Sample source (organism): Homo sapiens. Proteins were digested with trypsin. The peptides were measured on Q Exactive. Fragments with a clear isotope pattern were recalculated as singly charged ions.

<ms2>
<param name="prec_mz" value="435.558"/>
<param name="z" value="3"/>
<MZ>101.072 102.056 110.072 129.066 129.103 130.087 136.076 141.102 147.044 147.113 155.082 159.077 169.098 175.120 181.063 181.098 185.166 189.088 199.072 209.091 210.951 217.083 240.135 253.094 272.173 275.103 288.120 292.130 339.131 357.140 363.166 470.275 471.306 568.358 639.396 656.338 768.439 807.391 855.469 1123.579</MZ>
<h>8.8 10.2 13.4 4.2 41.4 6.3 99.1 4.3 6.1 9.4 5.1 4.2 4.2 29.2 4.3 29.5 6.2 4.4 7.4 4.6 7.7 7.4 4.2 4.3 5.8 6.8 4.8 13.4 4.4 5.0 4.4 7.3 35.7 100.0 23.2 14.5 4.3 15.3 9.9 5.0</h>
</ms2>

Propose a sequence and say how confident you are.
YQASSEAPPAKR
Reliability: 0.99

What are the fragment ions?
| m/z | ion |
|---|---|
| 101.072 | imm Q |
| 102.056 | imm E |
| 136.076 | imm Y |
| 141.102 | int. AP-CO |
| 159.077 | int. AS |
| 169.098 | int. AP |
| 175.120 | y1 |
| 189.088 | int. SE-CO |
| 199.072 | int. SE-H2O |
| 217.083 | int. SE |
| 275.103 | b2-NH3 |
| 288.120 | int. SEA |
| 292.130 | b2 |
| 363.166 | b3 |
| 471.306 | y4 |
| 568.358 | y5 |
| 639.396 | y6 |
| 768.439 | y7 |
| 855.469 | y8 |
| 1123.579 | y11-H2O |

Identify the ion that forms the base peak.
The identity of the m/z 568.358 peak is y5: the last 5 residues (PPAKR), charge 1+.

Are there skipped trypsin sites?
1 missed: after K11.

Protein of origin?
ATP-dependent DNA helicase DDX31 (DDX31, Q9H8H2), residues 139 to 150.

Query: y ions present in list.
y1, y4, y5, y6, y7 and y8.